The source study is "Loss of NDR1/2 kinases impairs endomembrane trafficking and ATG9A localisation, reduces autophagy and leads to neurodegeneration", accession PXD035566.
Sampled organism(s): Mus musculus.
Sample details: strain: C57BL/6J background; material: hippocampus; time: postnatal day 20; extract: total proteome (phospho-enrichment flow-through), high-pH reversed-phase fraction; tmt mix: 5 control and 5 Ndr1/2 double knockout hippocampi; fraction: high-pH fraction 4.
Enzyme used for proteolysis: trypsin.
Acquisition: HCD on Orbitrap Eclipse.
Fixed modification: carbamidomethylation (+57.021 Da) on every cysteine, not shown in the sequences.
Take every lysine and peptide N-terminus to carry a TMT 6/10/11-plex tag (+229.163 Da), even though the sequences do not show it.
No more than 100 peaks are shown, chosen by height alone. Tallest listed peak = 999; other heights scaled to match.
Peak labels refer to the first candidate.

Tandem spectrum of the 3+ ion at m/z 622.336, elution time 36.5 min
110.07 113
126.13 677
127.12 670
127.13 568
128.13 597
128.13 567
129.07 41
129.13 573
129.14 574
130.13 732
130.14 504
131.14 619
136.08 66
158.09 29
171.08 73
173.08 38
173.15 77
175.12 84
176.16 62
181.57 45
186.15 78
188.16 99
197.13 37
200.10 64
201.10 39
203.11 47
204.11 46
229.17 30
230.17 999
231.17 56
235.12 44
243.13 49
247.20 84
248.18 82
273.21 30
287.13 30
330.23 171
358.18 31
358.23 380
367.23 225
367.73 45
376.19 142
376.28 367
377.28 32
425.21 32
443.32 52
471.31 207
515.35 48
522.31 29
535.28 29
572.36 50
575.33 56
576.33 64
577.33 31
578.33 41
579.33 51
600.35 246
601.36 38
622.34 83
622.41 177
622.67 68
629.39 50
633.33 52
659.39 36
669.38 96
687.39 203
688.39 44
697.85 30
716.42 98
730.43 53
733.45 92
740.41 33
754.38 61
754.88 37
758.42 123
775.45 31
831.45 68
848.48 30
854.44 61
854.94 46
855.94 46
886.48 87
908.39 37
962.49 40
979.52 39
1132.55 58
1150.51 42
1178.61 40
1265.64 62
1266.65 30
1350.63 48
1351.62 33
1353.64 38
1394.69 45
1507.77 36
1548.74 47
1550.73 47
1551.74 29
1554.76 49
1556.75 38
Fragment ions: 376.28 is y1 | 733.45 is y4 | 367.23 is y4 2+ | 848.48 is y5 | 979.52 is y6 | 1178.61 is y8 | 1265.64 is y9 | 633.33 is y9 2+ | 1394.69 is y10 | 697.85 is y10 2+ | 1507.77 is y11 | 358.23 is b1 | 471.31 is b2 | 600.35 is b3 | 687.39 is b4 | 758.42 is b5 | 886.48 is b6 | 1132.55 is b8 | 515.35 is y2-NH3 | 629.39 is y3-NH3 | 716.42 is y4-NH3 | 831.45 is y5-NH3 | 962.49 is y6-NH3 | 669.38 is b4-H2O | 740.41 is b5-H2O | 330.23 is a1 | 443.32 is a2 | 572.36 is a3 | 659.39 is a4 | 730.43 is a5 | 622.34 is parent 3+ | 200.10 is internal AQ | 243.13 is internal LE | 287.13 is internal SAQ | 358.18 is internal SNR | 230.17 is cleaved tag | 126.13 is reporter ion | 127.12 is reporter ion | 127.13 is reporter ion | 128.13 is reporter ion | 128.13 is reporter ion | 129.13 is reporter ion | 129.14 is reporter ion | 130.13 is reporter ion | 130.14 is reporter ion | 131.14 is reporter ion | 231.17 is cleaved tag iso1 | 367.73 is y4 2+ iso1 | 377.28 is y1 iso1 | 601.36 is b3 iso1 | 622.67 is parent 3+ iso1 | 688.39 is b4 iso1 | 1266.65 is y9 iso1
Proposed sequence: QLESAQMDSNRK (99%)
Modifications: only the fixed ones | Chemical formula: C71[13C]8H135N21[15N]2O26S | Calculated monoisotopic mass: 1863.9878 Da | Backbone bonds with an ion: 9 of 11